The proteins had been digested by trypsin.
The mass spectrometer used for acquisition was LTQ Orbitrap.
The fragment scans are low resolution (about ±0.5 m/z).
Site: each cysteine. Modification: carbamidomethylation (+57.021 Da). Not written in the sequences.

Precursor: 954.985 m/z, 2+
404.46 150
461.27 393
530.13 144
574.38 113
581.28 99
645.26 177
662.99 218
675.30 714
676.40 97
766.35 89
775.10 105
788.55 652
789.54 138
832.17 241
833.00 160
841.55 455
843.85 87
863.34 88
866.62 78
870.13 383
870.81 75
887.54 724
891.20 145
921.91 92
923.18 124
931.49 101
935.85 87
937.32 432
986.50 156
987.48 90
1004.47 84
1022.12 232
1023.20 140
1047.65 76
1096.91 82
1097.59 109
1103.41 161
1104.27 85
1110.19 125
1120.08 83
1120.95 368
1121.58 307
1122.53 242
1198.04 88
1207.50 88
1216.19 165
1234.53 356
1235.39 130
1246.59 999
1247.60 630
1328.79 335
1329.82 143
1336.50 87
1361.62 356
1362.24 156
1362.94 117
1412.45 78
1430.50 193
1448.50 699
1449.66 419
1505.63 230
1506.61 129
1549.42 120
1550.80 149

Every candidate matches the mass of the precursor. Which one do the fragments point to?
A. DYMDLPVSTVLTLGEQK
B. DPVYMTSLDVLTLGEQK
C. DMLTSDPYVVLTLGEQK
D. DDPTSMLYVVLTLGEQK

C.

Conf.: 99%
Fragment annotation:
y11	1246.59
y8	887.54
y6	675.30
y13	1448.50
y7	788.55
y11 M+1	1247.60
y13 M+1	1449.66
y4 or b4	461.27
y12	1361.62
b11	1234.53
b10	1121.58
b10 M+1	1122.53
y15++	832.17
b14	1505.63
b6	662.99
b6-H2O	645.26
b10-H2O	1103.41
y9	986.50
b5-H2O	530.13
y7 M+1	789.54
b11 M+1	1235.39
b14 M+1	1506.61
b8	923.18
y5	574.38
y6 M+1	676.40
y9 M+1	987.48
b10-H2O M+1	1104.27
b9-H2O	1004.47